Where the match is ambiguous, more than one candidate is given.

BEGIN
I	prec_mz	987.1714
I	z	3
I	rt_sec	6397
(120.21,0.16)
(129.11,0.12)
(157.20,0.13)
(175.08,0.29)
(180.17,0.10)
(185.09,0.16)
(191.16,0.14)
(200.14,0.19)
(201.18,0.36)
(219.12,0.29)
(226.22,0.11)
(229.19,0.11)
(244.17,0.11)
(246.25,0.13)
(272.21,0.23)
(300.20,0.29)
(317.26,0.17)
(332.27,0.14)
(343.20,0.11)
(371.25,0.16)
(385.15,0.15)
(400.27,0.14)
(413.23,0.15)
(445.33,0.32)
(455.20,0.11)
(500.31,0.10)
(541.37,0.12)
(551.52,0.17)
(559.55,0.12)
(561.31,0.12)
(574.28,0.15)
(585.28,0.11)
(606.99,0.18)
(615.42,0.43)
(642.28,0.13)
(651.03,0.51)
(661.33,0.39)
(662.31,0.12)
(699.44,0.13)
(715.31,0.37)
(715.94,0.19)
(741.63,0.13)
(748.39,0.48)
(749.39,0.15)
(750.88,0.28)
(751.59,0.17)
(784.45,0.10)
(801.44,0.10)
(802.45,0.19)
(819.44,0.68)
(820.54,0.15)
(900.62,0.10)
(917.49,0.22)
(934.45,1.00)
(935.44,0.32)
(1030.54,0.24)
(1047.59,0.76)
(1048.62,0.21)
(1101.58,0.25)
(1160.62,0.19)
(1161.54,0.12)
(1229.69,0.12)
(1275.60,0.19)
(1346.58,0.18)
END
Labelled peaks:
  120.21 F immonium
  157.20 y1-H2O
  175.08 y1
  191.16 a2
  201.18 b2-H2O
  219.12 b2
  229.19 y2-NH3
  246.25 y2
  300.20 y3-NH3
  317.26 y3
  332.27 b3
  445.33 y4
  551.52 b10++
  561.31 b5
  574.28 y5
  615.42 b11++
  651.03 b12++
  661.33 y6
  662.31 y6 isotope
  715.31 b13++
  748.39 y7
  749.39 y7 isotope
  750.88 b14++
  784.45 b7-H2O
  801.44 y8-H2O
  802.45 b7
  819.44 y8
  820.54 y8 isotope
  900.62 b17++
  917.49 b8
  934.45 y9
  935.44 y9 isotope
  1030.54 b9
  1047.59 y10
  1048.62 y10 isotope
  1101.58 b10
  1160.62 y11
  1161.54 y11 isotope
  1229.69 b11
  1275.60 y12
  1346.58 y13
Peptide call: AFLNDKLDLAQAEAIADLIDASSEQAAR
Estimated confidence: 99%
PTMs: none
Formula: C127H207N35O46
Theoretical neutral mass: 2958.4934 Da
Mass error: -0.4 ppm
Intensity explained: 77%
Bonds covered: 24 of 27
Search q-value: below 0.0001
Residues whose order the peaks leave open: A1-F2, N4-D5, K6-L7

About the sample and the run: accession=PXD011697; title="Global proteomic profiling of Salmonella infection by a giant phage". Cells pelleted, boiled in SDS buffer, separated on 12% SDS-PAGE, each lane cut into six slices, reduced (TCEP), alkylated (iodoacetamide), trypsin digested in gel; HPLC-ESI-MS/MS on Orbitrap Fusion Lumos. The proteins were cleaved with trypsin. Mass spectrometer used: Orbitrap Fusion Lumos. Low-resolution MS/MS; allow 0.5 m/z on fragment masses.